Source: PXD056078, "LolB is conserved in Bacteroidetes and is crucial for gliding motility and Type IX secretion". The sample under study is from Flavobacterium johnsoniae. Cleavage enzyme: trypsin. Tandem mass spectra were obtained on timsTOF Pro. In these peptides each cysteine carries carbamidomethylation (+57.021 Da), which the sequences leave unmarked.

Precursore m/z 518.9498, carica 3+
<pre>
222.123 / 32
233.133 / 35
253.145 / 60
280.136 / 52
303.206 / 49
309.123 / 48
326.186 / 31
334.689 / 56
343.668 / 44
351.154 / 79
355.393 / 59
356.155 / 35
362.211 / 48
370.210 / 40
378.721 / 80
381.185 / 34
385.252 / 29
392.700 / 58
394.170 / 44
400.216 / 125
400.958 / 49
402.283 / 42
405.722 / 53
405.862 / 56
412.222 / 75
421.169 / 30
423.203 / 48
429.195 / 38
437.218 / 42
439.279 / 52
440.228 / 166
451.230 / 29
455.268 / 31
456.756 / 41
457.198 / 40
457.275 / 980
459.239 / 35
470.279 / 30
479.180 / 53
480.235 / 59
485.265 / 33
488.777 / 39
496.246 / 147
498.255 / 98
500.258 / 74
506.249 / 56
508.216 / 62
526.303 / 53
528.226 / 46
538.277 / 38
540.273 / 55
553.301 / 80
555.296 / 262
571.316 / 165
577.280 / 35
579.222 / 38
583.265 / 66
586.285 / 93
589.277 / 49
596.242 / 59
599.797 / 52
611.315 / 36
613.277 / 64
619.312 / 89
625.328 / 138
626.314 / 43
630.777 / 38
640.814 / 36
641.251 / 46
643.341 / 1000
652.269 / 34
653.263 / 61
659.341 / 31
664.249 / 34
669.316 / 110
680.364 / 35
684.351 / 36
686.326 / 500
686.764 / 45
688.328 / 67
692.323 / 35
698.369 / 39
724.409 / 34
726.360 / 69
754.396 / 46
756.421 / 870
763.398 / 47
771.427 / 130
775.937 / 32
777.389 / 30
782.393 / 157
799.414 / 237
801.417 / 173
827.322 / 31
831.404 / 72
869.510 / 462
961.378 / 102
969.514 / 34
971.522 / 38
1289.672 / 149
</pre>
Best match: TKNNPMLIGEPGVGK (99%)
Modifications: none; Chemical formula: C67H115N19O21S; Mass error: +2.6 ppm; Backbone bonds with an ion: 7 of 14; Protein match: Chaperone protein ClpB (clpB, A0A1J7CHJ3); Position in protein: 196-210; Stretches of unproven order: T1-P5, P11-G12, V13-K15
Peak annotations:
m/z 303.206: y3
m/z 326.186: b3-H2O
m/z 343.668: b6(2+)
m/z 370.210: y8-NH3(2+)
m/z 378.721: y8(2+)
m/z 400.216: b7(2+)
m/z 440.228: b4-H2O
m/z 455.268: int PMLI
m/z 456.756: b8(2+)
m/z 457.275: y5
m/z 485.265: b9(2+)
m/z 555.296: b5
m/z 625.328: y7-H2O
m/z 626.314: y7-NH3
m/z 643.341: y7
m/z 686.326: b6
m/z 756.421: y8
m/z 782.393: b7-NH3
m/z 799.414: b7
m/z 869.510: y9
m/z 969.514: b9